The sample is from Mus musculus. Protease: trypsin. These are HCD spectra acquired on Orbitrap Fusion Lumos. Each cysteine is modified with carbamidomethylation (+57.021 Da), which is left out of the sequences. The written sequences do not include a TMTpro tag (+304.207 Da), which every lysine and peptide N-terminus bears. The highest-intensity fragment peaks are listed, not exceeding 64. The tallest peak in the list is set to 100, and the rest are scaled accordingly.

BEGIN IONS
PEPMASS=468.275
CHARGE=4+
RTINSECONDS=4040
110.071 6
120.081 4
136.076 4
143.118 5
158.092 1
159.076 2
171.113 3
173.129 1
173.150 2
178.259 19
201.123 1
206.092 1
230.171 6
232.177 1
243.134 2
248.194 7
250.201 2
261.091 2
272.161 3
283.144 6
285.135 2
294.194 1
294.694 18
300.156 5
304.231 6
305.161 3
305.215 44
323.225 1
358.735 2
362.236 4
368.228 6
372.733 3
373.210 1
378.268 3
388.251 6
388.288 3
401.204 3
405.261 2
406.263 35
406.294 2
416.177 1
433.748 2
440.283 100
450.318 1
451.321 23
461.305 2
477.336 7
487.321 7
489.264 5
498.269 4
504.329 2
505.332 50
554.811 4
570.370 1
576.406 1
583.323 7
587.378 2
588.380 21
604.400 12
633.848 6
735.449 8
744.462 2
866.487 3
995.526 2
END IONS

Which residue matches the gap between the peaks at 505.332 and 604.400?
Gap: 99.068 | Match: valine (V) | Residue mass: 99.068

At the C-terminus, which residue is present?
Lysine (K).

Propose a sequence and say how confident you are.
TVVTGIEMFHK (firm)

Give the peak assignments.
- 451.321: y1
- 588.380: y2
- 294.694: y2++
- 735.449: y3
- 368.228: y3++
- 866.487: y4
- 433.748: y4++
- 995.526: y5
- 498.269: y5++
- 554.811: y6++
- 583.323: y7++
- 633.848: y8++
- 406.263: b1
- 505.332: b2
- 604.400: b3
- 570.370: y2-H2O
- 489.264: y5-H2O++
- 487.321: b2-H2O
- 744.462: b5-H2O
- 378.268: a1
- 477.336: a2
- 576.406: a3
- 143.118: internal GI-CO
- 159.076: internal TG
- 171.113: internal GI
- 173.129: internal VT-CO
- 201.123: internal VT
- 243.134: internal IE
- 261.091: internal EM
- 272.161: internal TGI
- 285.135: internal FH
- 300.156: internal GIE
- 401.204: internal TGIE
- 416.177: internal MFH
- 110.071: imm. H
- 120.081: imm. F
- 305.215: whole tag

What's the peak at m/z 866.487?
The peak at m/z 866.487 is assigned to y4, which represents the last 4 residues (MFHK), charge 1+.

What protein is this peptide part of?
Elongation factor Tu, mitochondrial (Tufm, Q8BFR5), residues 301 to 311.

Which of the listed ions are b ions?
b1, b2 and b3.

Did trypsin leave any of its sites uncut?
None were missed.